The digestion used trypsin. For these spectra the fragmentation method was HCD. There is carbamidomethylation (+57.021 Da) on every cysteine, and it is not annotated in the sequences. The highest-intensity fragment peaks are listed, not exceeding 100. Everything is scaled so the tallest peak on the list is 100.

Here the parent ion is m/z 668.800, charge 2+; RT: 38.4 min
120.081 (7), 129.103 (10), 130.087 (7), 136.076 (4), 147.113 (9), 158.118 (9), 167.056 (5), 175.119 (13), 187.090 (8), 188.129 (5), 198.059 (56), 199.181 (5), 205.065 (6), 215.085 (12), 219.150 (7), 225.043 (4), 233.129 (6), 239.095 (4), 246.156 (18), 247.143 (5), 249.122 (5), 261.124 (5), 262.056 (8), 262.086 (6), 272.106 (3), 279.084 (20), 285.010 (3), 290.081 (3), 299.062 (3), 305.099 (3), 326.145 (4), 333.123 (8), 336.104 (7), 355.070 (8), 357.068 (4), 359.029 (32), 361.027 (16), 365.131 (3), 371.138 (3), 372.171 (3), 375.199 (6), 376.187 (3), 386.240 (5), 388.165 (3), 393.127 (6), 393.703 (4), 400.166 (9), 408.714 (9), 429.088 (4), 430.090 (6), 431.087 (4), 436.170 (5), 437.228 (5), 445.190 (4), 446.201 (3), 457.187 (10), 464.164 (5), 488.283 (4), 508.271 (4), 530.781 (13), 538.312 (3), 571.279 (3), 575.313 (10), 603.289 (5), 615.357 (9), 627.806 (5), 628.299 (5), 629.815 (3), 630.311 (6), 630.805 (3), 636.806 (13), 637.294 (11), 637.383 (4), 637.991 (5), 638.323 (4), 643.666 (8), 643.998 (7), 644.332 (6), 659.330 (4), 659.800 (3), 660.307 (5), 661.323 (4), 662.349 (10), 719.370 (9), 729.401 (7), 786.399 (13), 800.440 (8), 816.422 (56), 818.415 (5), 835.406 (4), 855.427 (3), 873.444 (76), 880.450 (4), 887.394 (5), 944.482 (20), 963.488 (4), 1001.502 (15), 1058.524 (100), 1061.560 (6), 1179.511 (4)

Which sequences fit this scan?
MM[Oxidation]GGAGPGSSLEAR (confidence 0.90); alternatively M[Oxidation]MGGAGPGSSLEAR (confidence 0.10)
Positional isomers that this scan does not fully resolve.

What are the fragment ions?
y1 175.12
int(M[Oxidation]G) 205.07
b2-CH4SO 215.09
y2 246.16
int(M[Oxidation]GG) 262.09
b3-CH4SO 272.11
b2 279.08
int(M[Oxidation]GGA) 333.12
b3 336.10
a4 365.13
y3 375.20
b4 393.13
b5-CH4SO 400.17
y8 2+ 408.71
a5 436.17
y9 2+ 437.23
b6-CH4SO 457.19
b5 464.16
y4 488.28
y5 575.31
y13 2+ 603.29
parent-CH4SO 2+ 636.81
y6-H2O 644.33
parent-H2O 2+ 659.80
y6 662.35
y7 719.37
y8 816.42
y9-H2O 855.43
y9 873.44
y10 944.48
y11 1001.50
y12 1058.52

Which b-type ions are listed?
b2, b3, b4 and b5.